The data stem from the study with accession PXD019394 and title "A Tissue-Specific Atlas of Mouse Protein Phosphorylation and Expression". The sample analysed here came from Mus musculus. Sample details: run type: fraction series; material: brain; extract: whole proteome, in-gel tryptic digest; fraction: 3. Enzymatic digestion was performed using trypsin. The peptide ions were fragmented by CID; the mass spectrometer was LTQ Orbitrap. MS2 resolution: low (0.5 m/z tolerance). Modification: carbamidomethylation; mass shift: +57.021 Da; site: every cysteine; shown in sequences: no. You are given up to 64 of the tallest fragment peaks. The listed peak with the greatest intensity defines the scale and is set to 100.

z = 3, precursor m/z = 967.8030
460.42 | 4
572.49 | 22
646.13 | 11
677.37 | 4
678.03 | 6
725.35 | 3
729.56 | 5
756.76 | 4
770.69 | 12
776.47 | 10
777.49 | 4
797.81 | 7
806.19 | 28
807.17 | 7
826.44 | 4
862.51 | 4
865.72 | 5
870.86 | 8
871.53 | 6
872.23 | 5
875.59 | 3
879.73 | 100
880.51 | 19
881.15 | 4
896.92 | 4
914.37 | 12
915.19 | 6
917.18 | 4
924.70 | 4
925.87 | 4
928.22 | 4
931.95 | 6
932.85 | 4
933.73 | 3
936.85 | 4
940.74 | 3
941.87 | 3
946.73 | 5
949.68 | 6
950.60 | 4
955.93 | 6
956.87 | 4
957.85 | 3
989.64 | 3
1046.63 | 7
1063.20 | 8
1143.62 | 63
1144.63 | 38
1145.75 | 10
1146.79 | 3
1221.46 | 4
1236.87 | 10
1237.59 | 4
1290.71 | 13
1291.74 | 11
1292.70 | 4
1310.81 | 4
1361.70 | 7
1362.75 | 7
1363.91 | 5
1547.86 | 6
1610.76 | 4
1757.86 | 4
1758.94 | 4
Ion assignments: {"460.42": "y(4)", "776.47": "y(7)", "875.59": "y(8)", "989.64": "y(9)", "1046.63": "y(10)", "1143.62": "y(11)", "572.49": "y(11)++", "1290.71": "y(12)", "646.13": "y(12)++", "1361.70": "y(13)", "1547.86": "y(14)", "1236.87": "y(22)++", "826.44": "b(6)", "677.37": "b(11)++", "770.69": "b(12)++", "1610.76": "b(13)", "806.19": "b(13)++", "1757.86": "b(14)", "879.73": "b(14)++", "928.22": "b(15)++", "1063.20": "b(18)++", "777.49": "y(7) 13C", "1144.63": "y(11) 13C", "1291.74": "y(12) 13C", "1362.75": "y(13) 13C", "1758.94": "b(14) 13C"}
Rank 1: NWKPYHQDGNIWAFPGNVNSDSVVR isolated at M+1 (0.80); NWKPYHQDGN[Deamidated]IWAFPGNVNSDSVVR (0.05); anything else (0.15)
Species: Mus musculus
Neutral mass: 2900.387 Da (M+1 peak)